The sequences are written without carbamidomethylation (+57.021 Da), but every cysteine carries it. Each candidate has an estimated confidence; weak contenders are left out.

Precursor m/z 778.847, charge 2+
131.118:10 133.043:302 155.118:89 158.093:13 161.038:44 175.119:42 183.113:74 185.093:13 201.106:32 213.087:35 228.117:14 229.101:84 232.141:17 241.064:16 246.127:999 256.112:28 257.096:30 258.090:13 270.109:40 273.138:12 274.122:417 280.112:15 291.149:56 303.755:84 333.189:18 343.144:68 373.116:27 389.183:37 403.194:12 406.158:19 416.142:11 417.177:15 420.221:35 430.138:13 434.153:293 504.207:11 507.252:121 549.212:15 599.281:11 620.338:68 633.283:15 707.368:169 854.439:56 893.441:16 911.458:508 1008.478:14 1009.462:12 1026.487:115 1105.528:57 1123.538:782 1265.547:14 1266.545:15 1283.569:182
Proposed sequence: CLCPDGFSLSSTGR
Certainty: 99%
Modified residues: only the fixed ones | Formula: C63H101N19O23S2 | Theoretical neutral mass: 1555.6759 Da | Intensity explained: 86% | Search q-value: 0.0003 | Protein: Fibrillin-1 (FBN1, F7CKI7) | Position in protein: 2041-2054 | Organism: Equus caballus | Neutral mass: 1555.679 Da
Explained peaks: 133.04 (a1), 158.09 (y1-17), 175.12 (y1), 185.09 (PD-28 internal), 213.09 (PD internal), 232.14 (y2), 246.13 (a2), 256.11 (b2-18), 258.09 (CP internal), 270.11 (PDG internal), 274.12 (b2), 333.19 (y3), 373.12 (CPD internal), 403.19 (y4-17), 406.16 (a3), 416.14 (b3-18), 417.18 (PDGF internal), 420.22 (y4), 430.14 (CPDG internal), 434.15 (b3), 504.21 (PDGFS internal), 507.25 (y5), 620.34 (y6), 633.28 (y12-18^2+), 707.37 (y7), 854.44 (y8), 893.44 (y9-18), 911.46 (y9), 1008.48 (y10-18), 1009.46 (y10-17), 1026.49 (y10), 1105.53 (y11-18), 1123.54 (y11), 1266.55 (y12-17), 1283.57 (y12)

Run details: The biological source of the sample is Equus caballus. Recorded for this sample: material: dental pulp of cheek tooth; extract: guanidine hydrochloride extract. The peptides result from digestion with trypsin. For these measurements the instrument was Q Exactive HF.